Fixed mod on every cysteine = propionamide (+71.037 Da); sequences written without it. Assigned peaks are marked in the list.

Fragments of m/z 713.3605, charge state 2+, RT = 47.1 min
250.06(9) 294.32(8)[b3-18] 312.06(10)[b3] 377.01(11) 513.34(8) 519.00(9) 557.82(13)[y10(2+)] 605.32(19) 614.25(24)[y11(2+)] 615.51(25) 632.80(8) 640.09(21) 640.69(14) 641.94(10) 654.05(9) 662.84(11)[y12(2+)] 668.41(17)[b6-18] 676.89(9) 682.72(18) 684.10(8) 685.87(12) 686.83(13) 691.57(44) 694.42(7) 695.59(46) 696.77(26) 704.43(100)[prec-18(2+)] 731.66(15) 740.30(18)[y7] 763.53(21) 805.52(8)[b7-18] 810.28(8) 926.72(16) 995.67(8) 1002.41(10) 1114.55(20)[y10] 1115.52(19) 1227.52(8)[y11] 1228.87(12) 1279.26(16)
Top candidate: TPLTSWHEAQGAK
Chance of being right: 99%
Modified residues: none
Chemical formula: C63H96N18O20
Theoretical neutral mass: 1424.7048 Da
Error: +1.1 ppm
Source protein: aminomethyltransferase (gcvT, A0ABQ0E9A7)
Residues: 6-18
Protein's organism: Desulfovibrio falkowii
Neutral mass: 1424.706 Da
Order not fixed by the main ion series: T4-W6, H7-K13

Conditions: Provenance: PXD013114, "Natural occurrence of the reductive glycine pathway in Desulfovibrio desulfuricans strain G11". This one is from Desulfovibrio falkowii. The sample: strain: G11 (DSM 7057); material: cells; medium: heterotrophic (acetate/H2/CO2/sulphate); time: late exponential phase. Digest: trypsin. Run on LTQ Orbitrap, fragmented with CID. Fragment m/z values are accurate only to about 0.5.